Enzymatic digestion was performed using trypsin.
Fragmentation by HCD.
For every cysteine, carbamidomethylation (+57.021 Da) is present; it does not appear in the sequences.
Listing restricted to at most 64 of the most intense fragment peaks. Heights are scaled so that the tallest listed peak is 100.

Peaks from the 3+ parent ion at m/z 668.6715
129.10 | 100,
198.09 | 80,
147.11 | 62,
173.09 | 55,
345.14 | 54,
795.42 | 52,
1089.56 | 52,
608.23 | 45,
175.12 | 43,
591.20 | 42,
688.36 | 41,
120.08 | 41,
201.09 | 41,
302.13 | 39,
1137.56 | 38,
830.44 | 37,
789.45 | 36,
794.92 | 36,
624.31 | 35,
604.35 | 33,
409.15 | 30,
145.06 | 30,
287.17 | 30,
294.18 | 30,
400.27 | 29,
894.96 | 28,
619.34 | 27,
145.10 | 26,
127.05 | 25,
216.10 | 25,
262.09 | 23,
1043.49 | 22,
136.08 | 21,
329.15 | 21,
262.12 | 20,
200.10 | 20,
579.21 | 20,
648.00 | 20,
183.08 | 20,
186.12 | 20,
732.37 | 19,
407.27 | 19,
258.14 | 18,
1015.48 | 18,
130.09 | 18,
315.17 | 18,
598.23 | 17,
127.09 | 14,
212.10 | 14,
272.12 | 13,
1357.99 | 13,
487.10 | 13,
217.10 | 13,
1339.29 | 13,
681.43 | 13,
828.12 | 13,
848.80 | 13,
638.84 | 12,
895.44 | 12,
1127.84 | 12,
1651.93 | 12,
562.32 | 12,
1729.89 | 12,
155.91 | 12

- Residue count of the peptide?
  It has 21 residues.

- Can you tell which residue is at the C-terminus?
  Residue: lysine (K).

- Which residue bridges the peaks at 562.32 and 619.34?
  The difference is 57.02, which corresponds to glycine (G), residue mass 57.02.

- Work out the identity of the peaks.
  147.11 → y1
562.32 → y5
619.34 → y6
789.45 → y8
1089.56 → y11
688.36 → y14++
794.92 → y17++
830.44 → y18++
894.96 → y19++
145.06 → b1
216.10 → b2
345.14 → b3
129.10 → y1-H2O
130.09 → y1-NH3
258.14 → y2-H2O
198.09 → b2-H2O
272.12 → internal AEA
287.17 → internal TGK
315.17 → internal GGVT
329.15 → internal AEAG
795.42 → y17++ iso1

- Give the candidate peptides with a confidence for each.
  [+43.0058]-TAEAGGVTGKGQDGIGSKAEK
Reliability: 0.99